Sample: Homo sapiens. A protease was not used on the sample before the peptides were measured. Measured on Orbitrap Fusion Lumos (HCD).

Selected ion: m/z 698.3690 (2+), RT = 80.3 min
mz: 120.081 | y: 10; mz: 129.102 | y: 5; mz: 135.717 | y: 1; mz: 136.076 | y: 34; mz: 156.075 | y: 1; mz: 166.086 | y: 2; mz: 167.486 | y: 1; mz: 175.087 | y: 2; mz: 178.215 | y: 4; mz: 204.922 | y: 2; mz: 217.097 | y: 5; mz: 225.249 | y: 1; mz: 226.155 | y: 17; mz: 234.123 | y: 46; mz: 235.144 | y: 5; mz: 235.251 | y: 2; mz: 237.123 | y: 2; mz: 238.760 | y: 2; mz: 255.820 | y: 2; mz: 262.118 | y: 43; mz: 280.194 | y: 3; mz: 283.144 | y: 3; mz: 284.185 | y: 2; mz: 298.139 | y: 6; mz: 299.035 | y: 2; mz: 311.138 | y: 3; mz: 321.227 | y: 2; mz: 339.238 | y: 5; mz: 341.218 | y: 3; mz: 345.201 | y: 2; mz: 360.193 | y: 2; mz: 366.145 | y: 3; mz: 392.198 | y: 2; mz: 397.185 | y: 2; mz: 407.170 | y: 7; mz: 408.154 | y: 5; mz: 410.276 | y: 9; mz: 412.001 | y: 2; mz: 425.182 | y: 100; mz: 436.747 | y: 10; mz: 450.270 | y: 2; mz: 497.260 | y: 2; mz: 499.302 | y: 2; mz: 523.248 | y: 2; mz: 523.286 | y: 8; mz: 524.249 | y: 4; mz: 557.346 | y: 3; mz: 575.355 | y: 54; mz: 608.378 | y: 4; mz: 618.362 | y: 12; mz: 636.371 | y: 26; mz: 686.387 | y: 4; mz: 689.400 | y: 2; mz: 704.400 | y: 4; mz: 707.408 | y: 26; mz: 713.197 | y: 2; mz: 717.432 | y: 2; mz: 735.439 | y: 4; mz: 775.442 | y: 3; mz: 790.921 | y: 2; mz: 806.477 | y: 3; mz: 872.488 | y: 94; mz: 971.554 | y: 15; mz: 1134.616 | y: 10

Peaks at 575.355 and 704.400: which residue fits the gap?
The spacing of 129.045 matches glutamate (E), whose residue mass is 129.043.

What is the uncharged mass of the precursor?
Taking the proton mass 1.00728 off the m/z and then multiplying by 2 gives 1394.723 Da.

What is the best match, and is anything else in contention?
1. NFYVPAEPKLAF, confident

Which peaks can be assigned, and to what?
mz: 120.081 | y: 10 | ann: imm(F); mz: 129.102 | y: 5 | ann: ?; mz: 135.717 | y: 1 | ann: ?; mz: 136.076 | y: 34 | ann: imm(Y); mz: 156.075 | y: 1 | ann: ?; mz: 166.086 | y: 2 | ann: y1; mz: 167.486 | y: 1 | ann: ?; mz: 175.087 | y: 2 | ann: ?; mz: 178.215 | y: 4 | ann: ?; mz: 204.922 | y: 2 | ann: ?; mz: 217.097 | y: 5 | ann: ?; mz: 225.249 | y: 1 | ann: ?; mz: 226.155 | y: 17 | ann: int(PK); mz: 234.123 | y: 46 | ann: a2; mz: 235.144 | y: 5 | ann: ?; mz: 235.251 | y: 2 | ann: ?; mz: 237.123 | y: 2 | ann: y2; mz: 238.760 | y: 2 | ann: ?; mz: 255.820 | y: 2 | ann: ?; mz: 262.118 | y: 43 | ann: b2; mz: 280.194 | y: 3 | ann: ?; mz: 283.144 | y: 3 | ann: int(FY-CO); mz: 284.185 | y: 2 | ann: ?; mz: 298.139 | y: 6 | ann: int(PAE); mz: 299.035 | y: 2 | ann: ?; mz: 311.138 | y: 3 | ann: int(FY); mz: 321.227 | y: 2 | ann: ?; mz: 339.238 | y: 5 | ann: int(PKL); mz: 341.218 | y: 3 | ann: ?; mz: 345.201 | y: 2 | ann: ?; mz: 360.193 | y: 2 | ann: int(YVP); mz: 366.145 | y: 3 | ann: ?; mz: 392.198 | y: 2 | ann: ?; mz: 397.185 | y: 2 | ann: a3; mz: 407.170 | y: 7 | ann: b3-H2O; mz: 408.154 | y: 5 | ann: b3-NH3; mz: 410.276 | y: 9 | ann: int(PKLA); mz: 412.001 | y: 2 | ann: ?; mz: 425.182 | y: 100 | ann: b3; mz: 436.747 | y: 10 | ann: y8 2+; mz: 450.270 | y: 2 | ann: ?; mz: 497.260 | y: 2 | ann: ?; mz: 499.302 | y: 2 | ann: ?; mz: 523.248 | y: 2 | ann: ?; mz: 523.286 | y: 8 | ann: int(PAEPK); mz: 524.249 | y: 4 | ann: b4; mz: 557.346 | y: 3 | ann: ?; mz: 575.355 | y: 54 | ann: y5; mz: 608.378 | y: 4 | ann: ?; mz: 618.362 | y: 12 | ann: ?; mz: 636.371 | y: 26 | ann: int(PAEPKL); mz: 686.387 | y: 4 | ann: y6-H2O; mz: 689.400 | y: 2 | ann: ?; mz: 704.400 | y: 4 | ann: y6; mz: 707.408 | y: 26 | ann: ?; mz: 713.197 | y: 2 | ann: ?; mz: 717.432 | y: 2 | ann: ?; mz: 735.439 | y: 4 | ann: ?; mz: 775.442 | y: 3 | ann: ?; mz: 790.921 | y: 2 | ann: ?; mz: 806.477 | y: 3 | ann: ?; mz: 872.488 | y: 94 | ann: y8; mz: 971.554 | y: 15 | ann: y9; mz: 1134.616 | y: 10 | ann: y10

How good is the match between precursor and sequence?
Calculated m/z: 698.3690; error: 0.0 ppm.

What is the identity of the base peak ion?
The ion observed at m/z 425.182 is b3. It represents the first 3 residues (NFY), charge 1+.

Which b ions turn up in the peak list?
b2, b3 and b4.